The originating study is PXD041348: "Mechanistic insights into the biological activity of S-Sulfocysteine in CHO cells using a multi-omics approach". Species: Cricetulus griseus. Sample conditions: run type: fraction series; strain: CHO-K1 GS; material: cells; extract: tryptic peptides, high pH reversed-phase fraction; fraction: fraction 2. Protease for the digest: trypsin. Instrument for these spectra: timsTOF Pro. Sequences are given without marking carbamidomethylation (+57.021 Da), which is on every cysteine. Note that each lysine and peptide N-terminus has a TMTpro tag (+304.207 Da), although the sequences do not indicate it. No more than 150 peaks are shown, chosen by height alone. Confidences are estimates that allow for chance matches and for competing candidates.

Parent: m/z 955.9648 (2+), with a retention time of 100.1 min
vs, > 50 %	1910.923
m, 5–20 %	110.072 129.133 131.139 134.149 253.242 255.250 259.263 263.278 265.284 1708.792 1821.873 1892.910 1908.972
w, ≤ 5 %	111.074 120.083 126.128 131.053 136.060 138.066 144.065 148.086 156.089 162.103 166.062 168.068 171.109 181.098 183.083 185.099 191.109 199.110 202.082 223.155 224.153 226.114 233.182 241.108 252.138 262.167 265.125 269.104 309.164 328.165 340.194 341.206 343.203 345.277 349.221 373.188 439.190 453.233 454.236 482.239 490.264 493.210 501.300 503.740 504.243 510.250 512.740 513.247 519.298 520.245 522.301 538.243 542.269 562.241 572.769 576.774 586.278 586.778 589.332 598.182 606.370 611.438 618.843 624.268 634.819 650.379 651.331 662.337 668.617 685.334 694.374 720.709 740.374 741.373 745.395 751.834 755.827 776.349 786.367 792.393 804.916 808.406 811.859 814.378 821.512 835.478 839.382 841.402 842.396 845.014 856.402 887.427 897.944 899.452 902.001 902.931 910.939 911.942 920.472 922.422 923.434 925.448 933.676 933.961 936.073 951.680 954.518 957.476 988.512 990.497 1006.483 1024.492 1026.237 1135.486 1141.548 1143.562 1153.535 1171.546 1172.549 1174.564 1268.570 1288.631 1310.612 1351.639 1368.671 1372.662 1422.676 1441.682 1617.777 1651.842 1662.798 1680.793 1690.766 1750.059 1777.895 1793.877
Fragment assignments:
parent	1910.923
b13	1708.792
imm. H	110.072
b14	1821.873
reporter	134.149
reporter	131.139
reporter	129.133
reporter	126.128
imm. F	120.083
a13	1680.793
y7	740.374
b8-H2O	1153.535
b11-H2O	1422.676
b7	1024.492
b6	923.434
b8	1171.546
b10-H2O	1351.639
b5	808.406
a14	1793.877
y3	340.194
b8 M+1	1172.549
b7-H2O	1006.483
y5	542.269
imm. H M+1	111.074
y7 M+1	741.373
b13-H2O	1690.766
int. PTAMH	538.243
b4	694.374
int. PTAMHI	651.331
a8	1143.562
b14-NH3++	902.931
y14-NH3++	751.834
y8	887.427
b3-H2O	589.332
Candidate sequences:
* SQSSNDTFPTAMHIA (probable)
Mods: only the fixed ones | Mass error: -0.7 ppm | Matched intensity: 63% | Bonds covered: 9 of 14 | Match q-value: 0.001 | Measured neutral mass: 1909.915 Da